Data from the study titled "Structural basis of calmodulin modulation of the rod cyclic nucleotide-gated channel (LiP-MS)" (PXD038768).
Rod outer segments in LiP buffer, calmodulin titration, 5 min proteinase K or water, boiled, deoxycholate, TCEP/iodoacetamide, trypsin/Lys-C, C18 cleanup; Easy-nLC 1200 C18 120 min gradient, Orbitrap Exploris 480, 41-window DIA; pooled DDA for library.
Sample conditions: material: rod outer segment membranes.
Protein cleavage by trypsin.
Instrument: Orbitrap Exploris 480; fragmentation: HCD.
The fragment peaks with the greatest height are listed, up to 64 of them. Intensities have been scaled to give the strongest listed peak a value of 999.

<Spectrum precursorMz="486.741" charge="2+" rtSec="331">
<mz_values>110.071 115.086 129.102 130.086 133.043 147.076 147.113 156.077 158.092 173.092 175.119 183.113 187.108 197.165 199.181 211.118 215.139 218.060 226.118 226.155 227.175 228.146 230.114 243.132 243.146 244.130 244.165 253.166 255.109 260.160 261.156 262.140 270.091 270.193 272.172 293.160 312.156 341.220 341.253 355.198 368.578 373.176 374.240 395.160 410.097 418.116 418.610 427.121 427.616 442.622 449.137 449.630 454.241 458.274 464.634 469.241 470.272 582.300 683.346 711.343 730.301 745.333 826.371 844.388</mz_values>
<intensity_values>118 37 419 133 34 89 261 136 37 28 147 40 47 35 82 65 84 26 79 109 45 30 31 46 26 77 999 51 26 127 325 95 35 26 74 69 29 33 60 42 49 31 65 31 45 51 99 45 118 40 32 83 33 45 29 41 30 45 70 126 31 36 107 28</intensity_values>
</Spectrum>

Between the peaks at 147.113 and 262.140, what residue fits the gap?
That is a gap of 115.027, so it matches aspartate (D) (residue mass 115.027).

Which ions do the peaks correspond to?
129.102 [y1-H2O], 130.086 [y1-NH3], 147.113 [y1], 211.118 [b2-NH3], 228.146 [b2], 244.130 [y2-H2O], 262.140 [y2], 373.176 [y7++], 454.241 [b4], 582.300 [b6], 683.346 [a7], 711.343 [b7], 745.333 [y7], 826.371 [b8]

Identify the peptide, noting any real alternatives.
ARPEAGEDK (prob. 0.98)

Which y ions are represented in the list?
y1, y2 and y7.